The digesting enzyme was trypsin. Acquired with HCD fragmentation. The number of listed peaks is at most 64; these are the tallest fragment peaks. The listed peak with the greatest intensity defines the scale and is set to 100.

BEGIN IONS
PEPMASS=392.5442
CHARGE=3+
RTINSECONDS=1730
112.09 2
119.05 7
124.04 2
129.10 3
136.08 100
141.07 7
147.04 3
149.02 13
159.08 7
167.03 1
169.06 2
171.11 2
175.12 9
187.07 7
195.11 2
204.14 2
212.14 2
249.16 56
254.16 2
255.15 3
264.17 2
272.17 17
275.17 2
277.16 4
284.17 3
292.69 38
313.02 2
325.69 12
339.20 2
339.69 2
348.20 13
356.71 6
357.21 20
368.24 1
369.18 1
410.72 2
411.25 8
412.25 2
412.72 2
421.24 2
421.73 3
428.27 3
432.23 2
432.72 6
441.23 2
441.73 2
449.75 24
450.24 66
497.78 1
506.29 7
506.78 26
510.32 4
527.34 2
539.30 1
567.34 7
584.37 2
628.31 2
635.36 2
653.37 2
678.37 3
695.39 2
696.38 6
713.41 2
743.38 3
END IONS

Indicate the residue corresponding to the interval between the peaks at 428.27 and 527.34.
Here the gap is 99.07, a match for valine (V) with its residue mass of 99.07.

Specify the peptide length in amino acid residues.
10 residues in total.

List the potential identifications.
YLGEQ(+0.98)GVRPR - 0.99

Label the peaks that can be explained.
136.08 = imm Y | 450.24 = y(8)^2+ | 249.16 = a(2) | 292.69 = y(5)^2+ | 506.78 = y(9)^2+ | 357.21 = y(6)^2+ | 272.17 = y(2) | 175.12 = y(1) | 411.25 = y(3)-NH3 | 159.08 = internal GE-CO | 567.34 = y(5)-NH3 | 187.07 = internal GE | 696.38 = y(6)-NH3 | 510.32 = y(4)-NH3 | 277.16 = b(2) | 421.73 = y(7)^2+ | 428.27 = y(3) | 255.15 = y(2)-NH3 | 284.17 = y(5)-NH3^2+ | 264.17 = y(4)^2+ | 584.37 = y(5) | 441.73 = y(8)-NH3^2+ | 441.23 = y(8)-H2O^2+ | 112.09 = imm R-NH3 | 171.11 = internal LG | 713.41 = y(6) | 412.72 = y(7)-H2O^2+ | 254.16 = y(2)-H2O | 527.34 = y(4) | 169.06 = internal GE-H2O | 497.78 = y(9)-H2O^2+

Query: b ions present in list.
b2.

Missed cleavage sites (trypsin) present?
Count: 0.

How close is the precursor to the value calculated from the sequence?
m/z calculated: 392.5438. Resulting error: +1.1 ppm.